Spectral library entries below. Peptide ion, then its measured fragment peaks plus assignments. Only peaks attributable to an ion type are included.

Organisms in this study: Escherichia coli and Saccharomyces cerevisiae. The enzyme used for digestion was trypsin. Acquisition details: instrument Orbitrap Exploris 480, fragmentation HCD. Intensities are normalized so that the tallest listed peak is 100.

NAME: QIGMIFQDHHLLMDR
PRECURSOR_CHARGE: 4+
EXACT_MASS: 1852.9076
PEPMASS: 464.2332
# mz	Relative intensity %	assignment
120.0808	100	Imm-F
175.1195	12	y1
392.7101	6	y6²⁺
412.2018	8	b4-H2O
421.1811	14	y3
461.2388	8	y7²⁺
518.7619	5	y8²⁺
534.2693	6	y4
574.2744	8	y9-NH3²⁺
647.3564	12	y5
656.3189	31	y10²⁺
690.3643	25	b6
712.8568	8	y11²⁺
784.4174	10	y6
Posterior probability: 0.99